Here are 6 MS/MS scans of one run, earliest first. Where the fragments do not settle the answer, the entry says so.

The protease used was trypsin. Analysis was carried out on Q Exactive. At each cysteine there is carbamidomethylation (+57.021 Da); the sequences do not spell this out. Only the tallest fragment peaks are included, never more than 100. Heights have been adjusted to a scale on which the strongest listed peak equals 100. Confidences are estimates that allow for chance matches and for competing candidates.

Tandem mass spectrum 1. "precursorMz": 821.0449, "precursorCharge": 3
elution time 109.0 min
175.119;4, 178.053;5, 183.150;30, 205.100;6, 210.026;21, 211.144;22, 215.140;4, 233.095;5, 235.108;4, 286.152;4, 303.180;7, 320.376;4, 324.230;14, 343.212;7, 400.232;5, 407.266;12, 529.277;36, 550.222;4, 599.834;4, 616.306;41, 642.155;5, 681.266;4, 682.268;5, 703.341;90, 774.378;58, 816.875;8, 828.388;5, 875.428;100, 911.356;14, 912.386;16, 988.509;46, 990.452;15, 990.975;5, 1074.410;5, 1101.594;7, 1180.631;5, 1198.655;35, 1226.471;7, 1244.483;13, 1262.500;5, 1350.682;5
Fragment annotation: y1 +R = 175.119; y3 +GA = 303.180; y5 +PE = 529.277; y6 +S = 616.306; y7 +S = 703.341; y8 +A = 774.378; y9 +T = 875.428; y10 +L = 988.509; y11 +I = 1101.594; y12 +P = 1198.655; y12^2 = 599.834; b2 +MT = 233.095; b6 = 681.266; b8 +TE = 911.356; b9 +Y = 1074.410; b11 +ST = 1262.500; y3-17 = 286.152; y12-18 = 1180.631; b11-18 = 1244.483; a2 = 205.100; internal-PI-28 = 183.150; internal-PI = 211.144; internal-LT = 215.140; internal-PIL = 324.230; b6 iso1 = 682.268
Peptide candidates:
- MTDEGFTEYSTPILTASSPEGAR with an M+1 precursor (99%)
Theoretical neutral mass: 2459.1162 Da
Intensity explained: 81%
Observed mass: 2460.113 Da (M+1 peak)

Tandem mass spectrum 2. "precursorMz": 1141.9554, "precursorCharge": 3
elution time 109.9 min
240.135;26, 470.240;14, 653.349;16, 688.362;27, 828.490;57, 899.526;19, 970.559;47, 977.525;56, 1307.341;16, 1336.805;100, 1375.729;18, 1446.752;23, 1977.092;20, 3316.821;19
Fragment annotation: y8 = 828.490; y9 +A = 899.526; y10 +A = 970.559; y14 = 1336.805; y21 = 1977.092; b10 = 977.525; b14 = 1375.729; b14^2 = 688.362; b15 +A = 1446.752; internal-AAP = 240.135
Peptide candidates:
- QTQAVHAVAAPVMAAPAAVNSTPVAVAAPAVVDISK with an M+1 precursor (60%)
Observed mass: 3422.844 Da (M+1 peak)

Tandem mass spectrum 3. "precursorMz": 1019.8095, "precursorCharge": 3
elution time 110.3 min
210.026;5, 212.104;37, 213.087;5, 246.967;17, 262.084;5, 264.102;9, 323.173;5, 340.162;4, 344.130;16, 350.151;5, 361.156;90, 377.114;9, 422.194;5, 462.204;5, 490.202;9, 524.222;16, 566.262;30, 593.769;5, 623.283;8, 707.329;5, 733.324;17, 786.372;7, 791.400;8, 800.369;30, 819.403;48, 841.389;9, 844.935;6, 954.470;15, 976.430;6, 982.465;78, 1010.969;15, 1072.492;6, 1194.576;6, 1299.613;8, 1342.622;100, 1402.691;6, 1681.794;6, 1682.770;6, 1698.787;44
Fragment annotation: y2 +NM = 264.102; y3 +P = 361.156; y4 +Y = 524.222; y5 +V = 623.283; b2 +TC = 262.084; b3 +D = 377.114; b4 +I = 490.202; b6 +KD = 733.324; b9 +PNQ = 1072.492; b10^2 +N = 593.769; b11 +I = 1299.613; b12^2 +N = 707.329; b13^2 +W = 800.369; b14 +V = 1698.787; b17^2 +PPQ = 1010.969; y3-17 = 344.130; b14-17 = 1681.794; b14-17^2 = 841.389; a4 = 462.204; internal-PN = 212.104; internal-DP = 213.087; internal-PPQ = 323.173; internal-PNQ = 340.162; internal-PPQGGE = 566.262
Peptide candidates:
- TCDIKDPNQNINWVPPQGGEGP(+15.99)VYPNM with an M+1 precursor (35%)
- TCDIKDPNQNINWVP(+15.99)PQGGEGPVYPNM with an M+1 precursor (25%)
- TCDIKDPNQNINWVPP(+15.99)QGGEGPVYPNM with an M+1 precursor (25%)
Observed mass: 3056.407 Da (M+1 peak)

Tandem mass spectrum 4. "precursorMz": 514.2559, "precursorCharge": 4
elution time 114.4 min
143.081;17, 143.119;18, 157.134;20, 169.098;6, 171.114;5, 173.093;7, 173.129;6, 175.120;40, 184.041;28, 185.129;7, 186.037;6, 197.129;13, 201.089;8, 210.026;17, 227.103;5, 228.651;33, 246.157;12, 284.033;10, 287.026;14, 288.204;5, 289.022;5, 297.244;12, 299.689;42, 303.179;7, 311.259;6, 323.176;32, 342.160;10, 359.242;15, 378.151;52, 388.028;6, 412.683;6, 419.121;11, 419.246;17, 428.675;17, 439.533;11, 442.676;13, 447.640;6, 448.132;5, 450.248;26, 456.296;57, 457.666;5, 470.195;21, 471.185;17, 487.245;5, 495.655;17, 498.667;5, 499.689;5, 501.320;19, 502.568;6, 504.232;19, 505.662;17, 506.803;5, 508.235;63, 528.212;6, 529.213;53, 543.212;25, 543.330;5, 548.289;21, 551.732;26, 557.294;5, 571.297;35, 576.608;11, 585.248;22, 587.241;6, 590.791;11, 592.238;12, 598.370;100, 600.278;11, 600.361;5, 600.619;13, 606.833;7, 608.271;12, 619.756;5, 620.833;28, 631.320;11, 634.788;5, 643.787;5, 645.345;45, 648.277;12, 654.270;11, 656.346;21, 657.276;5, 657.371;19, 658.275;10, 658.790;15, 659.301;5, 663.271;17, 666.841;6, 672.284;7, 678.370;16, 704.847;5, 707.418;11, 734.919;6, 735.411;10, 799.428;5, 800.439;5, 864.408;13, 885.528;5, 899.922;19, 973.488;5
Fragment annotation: y1 +R = 175.120; y2 +I = 288.204; y4 +NV = 501.320; y5 +P = 598.370; y5^2 = 299.689; y8 +SSI = 885.528; y11^2 +AAD(+37.96) = 590.791; y13^2 +EV = 704.847; y16^2 +GFD = 864.408; y17^2 +A = 899.922; b2 +AA = 143.081; y12-18^2 = 631.320
Peptide candidates:
- AAIAGFDEVAADSSIPNVIR and a potassium ion in place of a proton (+37.956 Da), position not fixed by the fragments (90%)
Observed mass: 2052.994 Da

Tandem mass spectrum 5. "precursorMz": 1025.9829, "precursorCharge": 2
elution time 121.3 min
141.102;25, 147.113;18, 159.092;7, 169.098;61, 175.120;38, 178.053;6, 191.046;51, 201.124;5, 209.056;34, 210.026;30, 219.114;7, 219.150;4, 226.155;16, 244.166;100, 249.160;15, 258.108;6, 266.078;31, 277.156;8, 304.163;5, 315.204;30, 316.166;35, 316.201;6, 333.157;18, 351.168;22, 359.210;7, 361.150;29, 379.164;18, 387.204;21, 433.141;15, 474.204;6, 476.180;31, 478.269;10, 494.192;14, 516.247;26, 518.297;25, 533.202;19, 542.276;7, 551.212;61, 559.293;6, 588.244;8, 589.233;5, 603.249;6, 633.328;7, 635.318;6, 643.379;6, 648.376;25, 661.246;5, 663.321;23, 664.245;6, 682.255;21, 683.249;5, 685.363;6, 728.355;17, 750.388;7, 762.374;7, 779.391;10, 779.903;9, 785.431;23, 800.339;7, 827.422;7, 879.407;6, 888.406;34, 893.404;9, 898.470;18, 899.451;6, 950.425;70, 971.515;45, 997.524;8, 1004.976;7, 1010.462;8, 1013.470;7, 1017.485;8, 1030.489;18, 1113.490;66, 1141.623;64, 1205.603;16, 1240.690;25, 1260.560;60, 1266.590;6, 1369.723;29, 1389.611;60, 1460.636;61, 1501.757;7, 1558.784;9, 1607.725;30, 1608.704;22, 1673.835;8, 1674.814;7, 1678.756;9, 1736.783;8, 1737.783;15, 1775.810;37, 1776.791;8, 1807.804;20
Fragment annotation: y1 +K = 147.113; y2 +P = 244.166; y3 +A = 315.204; y4 +Y = 478.269; y6 +GL = 648.376; y7 +H = 785.431; y8 +W = 971.515; y10 +GI = 1141.623; y11 +V = 1240.690; y12 +E = 1369.723; y12^2 = 685.363; y14^2 +GM = 779.391; b2 +E(+21.98)G = 209.056; b3 +G = 266.078; b4 +L = 379.164; b5 +D = 494.192; b6 +G = 551.212; b7 +M = 682.255; b14 = 1460.636; b16 +LY = 1736.783; b17 +A = 1807.804; y2-18 = 226.155; b2-18 = 191.046; b4-18 = 361.150; b5-18 = 476.180; b6-18 = 533.202; b7-18 = 664.245; a4 = 351.168; precursor-17^2 = 1017.485; internal-AP-28 = 141.102; internal-AP = 169.098; internal-LY-28 = 249.160; internal-LY = 277.156; internal-DGME = 433.141; immonium W = 159.092; b16 iso1 = 1737.783
Peptide candidates:
- EGGLDGMEVGIWHGLYAPK with a sodium ion in place of a proton (+21.982 Da); the site is not settled (90%)
Observed mass: 2049.951 Da

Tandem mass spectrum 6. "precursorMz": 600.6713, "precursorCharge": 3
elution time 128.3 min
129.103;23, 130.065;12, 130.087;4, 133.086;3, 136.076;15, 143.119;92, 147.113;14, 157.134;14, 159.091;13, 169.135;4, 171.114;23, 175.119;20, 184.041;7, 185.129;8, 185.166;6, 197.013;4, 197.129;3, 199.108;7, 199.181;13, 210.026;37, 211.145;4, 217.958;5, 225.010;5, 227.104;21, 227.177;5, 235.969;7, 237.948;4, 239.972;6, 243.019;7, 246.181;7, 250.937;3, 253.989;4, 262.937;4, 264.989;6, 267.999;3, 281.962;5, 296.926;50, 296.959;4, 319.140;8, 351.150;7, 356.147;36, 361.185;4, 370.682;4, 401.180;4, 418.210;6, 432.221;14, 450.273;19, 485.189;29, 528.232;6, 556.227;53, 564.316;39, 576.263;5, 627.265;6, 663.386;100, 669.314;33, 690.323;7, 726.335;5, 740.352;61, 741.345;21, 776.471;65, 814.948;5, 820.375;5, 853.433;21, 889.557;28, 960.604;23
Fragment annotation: y1 +K = 147.113; y2 +V = 246.181; y3^2 +F = 197.129; y4 +G = 450.273; y5 +N = 564.316; y6 +V = 663.386; y7 +I = 776.471; y8 +L = 889.557; y15^2 = 814.948; b2 +GI = 171.114; b7 = 726.335; y1-18 = 129.103; y1-17 = 130.087; a2 = 143.119; internal-NGF = 319.140; internal-PEE = 356.147; internal-VNGF = 418.210; internal-PEEE = 485.189; internal-PEEEA = 556.227; internal-PEEEAI = 669.314
Peptide candidates:
- GIPEEEAIALIVNGFVK with an M+1 precursor (99%)
Theoretical neutral mass: 1797.9877 Da
Intensity explained: 54%
Observed mass: 1798.992 Da (M+1 peak)